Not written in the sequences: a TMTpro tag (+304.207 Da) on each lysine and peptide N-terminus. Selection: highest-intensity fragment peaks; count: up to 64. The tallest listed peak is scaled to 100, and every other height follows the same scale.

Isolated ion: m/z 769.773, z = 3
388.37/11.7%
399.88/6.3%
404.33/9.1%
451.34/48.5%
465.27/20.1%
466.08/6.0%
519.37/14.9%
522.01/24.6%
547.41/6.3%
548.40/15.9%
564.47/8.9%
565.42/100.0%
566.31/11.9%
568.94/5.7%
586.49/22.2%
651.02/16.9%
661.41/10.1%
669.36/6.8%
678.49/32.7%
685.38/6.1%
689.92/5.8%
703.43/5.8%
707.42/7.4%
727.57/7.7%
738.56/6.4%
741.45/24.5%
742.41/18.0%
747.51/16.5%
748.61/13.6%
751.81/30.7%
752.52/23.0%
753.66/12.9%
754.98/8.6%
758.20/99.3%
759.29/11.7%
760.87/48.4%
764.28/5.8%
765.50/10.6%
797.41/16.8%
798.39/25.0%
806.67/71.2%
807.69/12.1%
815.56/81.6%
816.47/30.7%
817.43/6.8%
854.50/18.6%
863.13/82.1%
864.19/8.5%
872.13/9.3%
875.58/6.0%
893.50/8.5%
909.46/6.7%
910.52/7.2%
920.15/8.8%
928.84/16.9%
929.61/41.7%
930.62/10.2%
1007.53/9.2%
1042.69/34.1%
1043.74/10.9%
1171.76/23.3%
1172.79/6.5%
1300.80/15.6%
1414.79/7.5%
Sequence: VDPSLLLEENQSLNK
Conf.: 0.99
Also possible: none close
Formula: C89[13C]14H173N21[15N]4O33
Monoisotopic mass: 2306.2979 Da
Intensity explained: 60%
Source protein: Guanine nucleotide-binding protein-like 3 homolog (Ns1, Q8MT06)
Species: Drosophila melanogaster
Measured neutral mass: 2306.297 Da
Residues the ladder does not order: P3-S4
Peak identities:
388.37/11.7% "unassigned"
399.88/6.3% "unassigned"
404.33/9.1% "b1"
451.34/48.5% "y1"
465.27/20.1% "unassigned"
466.08/6.0% "unassigned"
519.37/14.9% "b2"
522.01/24.6% "b7^2"
547.41/6.3% "y2-H2O"
548.40/15.9% "y2-NH3"
564.47/8.9% "unassigned"
565.42/100.0% "y2"
566.31/11.9% "y2 iso1"
568.94/5.7% "y7^2"
586.49/22.2% "b8^2"
651.02/16.9% "b9^2"
661.41/10.1% "y3-NH3"
669.36/6.8% "unassigned"
678.49/32.7% "y3"
685.38/6.1% "b4-H2O"
689.92/5.8% "y9^2"
703.43/5.8% "b4"
707.42/7.4% "unassigned"
727.57/7.7% "unassigned"
738.56/6.4% "unassigned"
741.45/24.5% "unassigned"
742.41/18.0% "unassigned"
747.51/16.5% "y4-H2O"
748.61/13.6% "unassigned"
751.81/30.7% "unassigned"
752.52/23.0% "unassigned"
753.66/12.9% "unassigned"
754.98/8.6% "unassigned"
758.20/99.3% "unassigned"
759.29/11.7% "unassigned"
760.87/48.4% "unassigned"
764.28/5.8% "unassigned"
765.50/10.6% "y4"
797.41/16.8% "unassigned"
798.39/25.0% "unassigned"
806.67/71.2% "b12-H2O^2"
807.69/12.1% "unassigned"
815.56/81.6% "b12^2"
816.47/30.7% "unassigned"
817.43/6.8% "unassigned"
854.50/18.6% "unassigned"
863.13/82.1% "b13-H2O^2"
864.19/8.5% "unassigned"
872.13/9.3% "b13^2"
875.58/6.0% "y5-H2O"
893.50/8.5% "y5"
909.46/6.7% "unassigned"
910.52/7.2% "unassigned"
920.15/8.8% "b14-H2O^2"
928.84/16.9% "unassigned"
929.61/41.7% "b6"
930.62/10.2% "b6 iso1"
1007.53/9.2% "y6"
1042.69/34.1% "b7"
1043.74/10.9% "b7 iso1"
1171.76/23.3% "b8"
1172.79/6.5% "b8 iso1"
1300.80/15.6% "b9"
1414.79/7.5% "b10"

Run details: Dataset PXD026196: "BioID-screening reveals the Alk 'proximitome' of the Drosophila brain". The sample material stems from Drosophila melanogaster. Sample conditions: material: larval brain; extract: streptavidin pull-down of biotinylated proteins. The proteins were cleaved with trypsin. Measured on Orbitrap Fusion Lumos (CID). MS2 resolution: low (0.5 m/z tolerance).